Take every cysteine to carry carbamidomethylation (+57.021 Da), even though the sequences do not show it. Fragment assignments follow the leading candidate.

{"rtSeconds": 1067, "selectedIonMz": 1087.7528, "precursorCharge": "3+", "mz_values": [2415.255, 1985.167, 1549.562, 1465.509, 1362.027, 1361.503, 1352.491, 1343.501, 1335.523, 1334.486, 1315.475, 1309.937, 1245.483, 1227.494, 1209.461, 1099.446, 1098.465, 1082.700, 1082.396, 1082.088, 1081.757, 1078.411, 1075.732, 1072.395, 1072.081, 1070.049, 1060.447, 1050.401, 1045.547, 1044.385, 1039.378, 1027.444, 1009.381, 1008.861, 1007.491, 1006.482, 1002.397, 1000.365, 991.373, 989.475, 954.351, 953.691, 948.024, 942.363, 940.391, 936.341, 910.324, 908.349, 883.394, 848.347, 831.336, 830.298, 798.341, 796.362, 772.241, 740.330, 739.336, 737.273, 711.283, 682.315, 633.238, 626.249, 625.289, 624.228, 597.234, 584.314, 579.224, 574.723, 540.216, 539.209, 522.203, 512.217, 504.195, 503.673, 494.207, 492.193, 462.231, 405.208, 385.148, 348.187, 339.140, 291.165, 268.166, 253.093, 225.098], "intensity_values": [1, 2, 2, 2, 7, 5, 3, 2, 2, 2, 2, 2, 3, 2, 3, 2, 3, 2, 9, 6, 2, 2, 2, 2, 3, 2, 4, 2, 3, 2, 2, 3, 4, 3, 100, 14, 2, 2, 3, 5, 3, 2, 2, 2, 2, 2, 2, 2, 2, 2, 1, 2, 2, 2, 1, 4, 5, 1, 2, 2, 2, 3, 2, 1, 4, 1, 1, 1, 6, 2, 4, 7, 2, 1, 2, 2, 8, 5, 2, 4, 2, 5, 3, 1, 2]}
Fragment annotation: y3 +SGK 291.165; y4 +G 348.187; y5 +G 405.208; y6 +G 462.231; y7 +Y 625.289; y8 +G 682.315; y9 +G 739.336; y10 +G 796.362; y11 +S 883.394; y13 +SG 1027.444; y14 +A 1098.465; y15^2 +E[+37.9559] 633.238; y21^2 908.349; y33^2 1361.503; b7 540.216; b8 +G 597.234; b10 +GG 711.283; b13 +SGF 1002.397; b16 +GGE 1245.483; b26^2 1082.396; y15-18^2 624.228; y24-17^2 1000.365; y33-18^2 1352.491; b6-18 385.148; b7-18 522.203; b8-18 579.224; b16-18 1227.494; a7 512.217; parent-18^3 1081.757; parent-17^3 1082.088; GGSH internal 339.140
Best candidate: GGSGGSHGGGSGFGGESGGSYGGGEEASGSGGGYGGGSGK with a potassium ion in place of a proton (+37.956 Da); the site is not settled
Confidence: 40%
Other possibilities: another sequence or form (confidence 60%)
Neutral mass: 3260.237 Da

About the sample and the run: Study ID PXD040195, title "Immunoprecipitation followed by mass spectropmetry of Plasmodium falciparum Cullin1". The biological material was derived from Plasmodium falciparum 3D7. Digestion: trypsin. The spectra come from Q Exactive HF, and fragmentation was by HCD.